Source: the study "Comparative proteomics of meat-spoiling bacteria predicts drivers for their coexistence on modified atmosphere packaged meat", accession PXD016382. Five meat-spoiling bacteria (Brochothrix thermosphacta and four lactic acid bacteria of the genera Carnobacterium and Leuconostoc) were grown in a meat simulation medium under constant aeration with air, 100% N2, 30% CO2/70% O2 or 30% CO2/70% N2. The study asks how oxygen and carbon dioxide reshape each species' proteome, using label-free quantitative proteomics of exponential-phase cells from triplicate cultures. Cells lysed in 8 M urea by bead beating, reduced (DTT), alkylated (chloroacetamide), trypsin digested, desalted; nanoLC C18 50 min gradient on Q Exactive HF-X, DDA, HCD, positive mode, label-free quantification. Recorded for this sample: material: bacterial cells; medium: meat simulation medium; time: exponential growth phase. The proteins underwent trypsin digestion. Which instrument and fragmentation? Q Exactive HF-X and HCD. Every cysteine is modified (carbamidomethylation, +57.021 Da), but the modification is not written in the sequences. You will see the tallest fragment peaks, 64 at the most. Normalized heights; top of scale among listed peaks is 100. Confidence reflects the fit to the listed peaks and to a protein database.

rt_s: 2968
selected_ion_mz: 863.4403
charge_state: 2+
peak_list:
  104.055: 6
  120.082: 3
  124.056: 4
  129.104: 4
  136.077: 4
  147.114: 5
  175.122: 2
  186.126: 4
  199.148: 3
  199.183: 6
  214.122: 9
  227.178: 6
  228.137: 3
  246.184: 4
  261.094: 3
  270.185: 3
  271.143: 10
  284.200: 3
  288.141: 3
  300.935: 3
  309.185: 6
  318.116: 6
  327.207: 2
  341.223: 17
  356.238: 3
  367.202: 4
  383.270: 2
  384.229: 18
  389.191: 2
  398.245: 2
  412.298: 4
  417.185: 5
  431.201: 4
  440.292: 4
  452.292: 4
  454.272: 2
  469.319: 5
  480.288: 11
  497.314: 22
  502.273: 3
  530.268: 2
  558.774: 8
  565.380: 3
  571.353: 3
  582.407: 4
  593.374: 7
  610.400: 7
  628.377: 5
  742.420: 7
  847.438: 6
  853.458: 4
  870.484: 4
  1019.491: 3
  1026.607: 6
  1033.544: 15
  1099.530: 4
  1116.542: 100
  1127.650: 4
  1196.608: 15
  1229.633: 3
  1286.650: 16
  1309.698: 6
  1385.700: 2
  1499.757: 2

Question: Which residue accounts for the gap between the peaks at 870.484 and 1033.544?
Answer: A residue mass of 163.063, that of tyrosine (Y), matches the observed gap of 163.060.

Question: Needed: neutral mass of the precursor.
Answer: The m/z less the proton mass (1.00728), all multiplied by 2, is 1724.866 Da.

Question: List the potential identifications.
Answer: VGMELYYQNGPEVVK (almost certain, 99%)

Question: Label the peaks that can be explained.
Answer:
m/z 104.055: immonium M
m/z 129.104: a(2)
m/z 136.077: immonium Y
m/z 147.114: y(1)
m/z 246.184: y(2)
m/z 288.141: b(3)
m/z 318.116: int. GME
m/z 389.191: a(4)
m/z 417.185: b(4)
m/z 431.201: int. GMEL
m/z 502.273: a(5)
m/z 530.268: b(5)
m/z 571.353: y(5)
m/z 628.377: y(6)
m/z 742.420: y(7)
m/z 853.458: y(8)-NH3
m/z 870.484: y(8)
m/z 1033.544: y(9)
m/z 1196.608: y(10)
m/z 1309.698: y(11)
Another precursor seems to contribute: IINVGIPGDTTNGGLER [z=2] - y(1) 175.122, b(2) 227.178, b(3) 341.223, b(4) 440.292, b(5) 497.314, b(6) 610.400, y(8) 847.438, y(10) 1019.491, y(11) 1116.542, y(12) 1229.633, y(13) 1286.650, y(15) 1499.757